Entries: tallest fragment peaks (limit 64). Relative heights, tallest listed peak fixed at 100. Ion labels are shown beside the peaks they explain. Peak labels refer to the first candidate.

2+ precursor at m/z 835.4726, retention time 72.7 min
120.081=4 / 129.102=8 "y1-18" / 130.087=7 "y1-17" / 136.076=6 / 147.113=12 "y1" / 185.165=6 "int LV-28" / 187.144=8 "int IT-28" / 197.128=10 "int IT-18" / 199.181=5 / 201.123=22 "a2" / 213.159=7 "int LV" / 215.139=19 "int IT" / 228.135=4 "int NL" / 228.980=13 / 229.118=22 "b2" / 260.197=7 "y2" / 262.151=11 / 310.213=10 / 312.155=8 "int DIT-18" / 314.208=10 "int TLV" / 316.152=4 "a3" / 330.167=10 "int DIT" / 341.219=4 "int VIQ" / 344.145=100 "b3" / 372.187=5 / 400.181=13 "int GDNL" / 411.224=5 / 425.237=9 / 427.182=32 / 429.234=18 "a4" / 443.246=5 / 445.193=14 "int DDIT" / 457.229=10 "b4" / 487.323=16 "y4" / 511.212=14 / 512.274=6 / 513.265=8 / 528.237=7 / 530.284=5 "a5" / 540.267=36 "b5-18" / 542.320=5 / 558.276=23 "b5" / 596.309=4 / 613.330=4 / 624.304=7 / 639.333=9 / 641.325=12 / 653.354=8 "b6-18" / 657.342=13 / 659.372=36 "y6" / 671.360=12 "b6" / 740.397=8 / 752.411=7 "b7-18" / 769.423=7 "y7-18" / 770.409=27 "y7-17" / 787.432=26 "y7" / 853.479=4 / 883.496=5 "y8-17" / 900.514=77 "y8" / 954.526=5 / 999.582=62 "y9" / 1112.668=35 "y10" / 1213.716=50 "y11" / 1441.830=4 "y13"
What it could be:
* IDDITLVIQGDNLIK (99%)
Mods: none
Monoisotopic mass: 1668.9298 Da
Precursor mass error: +0.5 ppm
Matched intensity: 78%
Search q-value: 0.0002
Precursor neutral mass: 1668.931 Da
Residues the ladder does not order: I1-D2, G10-D11, N12-L13

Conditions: Recorded for this sample: organism: Metallosphaera javensis and Candidatus Micrarchaeota ARM-1; material: whole cells; treatment: co-culture with symbiont ARM-1. The protease used was trypsin. The instrument was Orbitrap Exploris 480, and the fragmentation method was HCD.